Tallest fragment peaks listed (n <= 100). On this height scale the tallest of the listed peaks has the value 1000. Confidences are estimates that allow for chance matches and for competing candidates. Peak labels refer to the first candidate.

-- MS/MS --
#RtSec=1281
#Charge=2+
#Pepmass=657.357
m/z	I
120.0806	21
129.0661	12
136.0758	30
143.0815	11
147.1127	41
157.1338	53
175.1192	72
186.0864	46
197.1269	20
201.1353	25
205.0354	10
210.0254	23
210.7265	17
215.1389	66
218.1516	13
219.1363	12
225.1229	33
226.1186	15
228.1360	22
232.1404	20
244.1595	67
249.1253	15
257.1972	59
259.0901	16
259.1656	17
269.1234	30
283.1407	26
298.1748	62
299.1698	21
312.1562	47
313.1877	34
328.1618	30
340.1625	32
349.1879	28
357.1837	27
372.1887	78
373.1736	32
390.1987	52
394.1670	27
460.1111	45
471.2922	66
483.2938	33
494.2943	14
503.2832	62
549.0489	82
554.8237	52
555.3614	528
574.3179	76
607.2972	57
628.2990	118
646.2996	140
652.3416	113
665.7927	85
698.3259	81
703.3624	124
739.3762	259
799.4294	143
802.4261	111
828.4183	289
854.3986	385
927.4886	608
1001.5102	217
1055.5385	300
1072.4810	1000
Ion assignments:
m/z 703.36: y6
m/z 802.43: y7
m/z 372.19: y3-18
m/z 574.32: y5
m/z 503.28: y4
m/z 157.13: a2
m/z 390.20: y3
m/z 147.11: y1
m/z 313.19: b3
m/z 373.17: y3-17
Call: ALQAQVEALQDK
Confidence: 90%
Mods: none | Molecular formula: C56H96N16O20 | Theoretical neutral mass: 1312.6987 Da | Share of listed intensity explained: 11% | Bond coverage: 7 of 11 | Order not shown by the fragments: A1-Q3, A4-Q5, Q10-D11

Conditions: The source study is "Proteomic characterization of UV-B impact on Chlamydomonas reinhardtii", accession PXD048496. Organism of origin: Chlamydomonas reinhardtii. Sample conditions: material: cells, membrane-enriched pellet; treatment: UV-B; time: 16 h; medium: High Salt Medium. Digestion enzyme: trypsin. Data acquired on Q Exactive HF.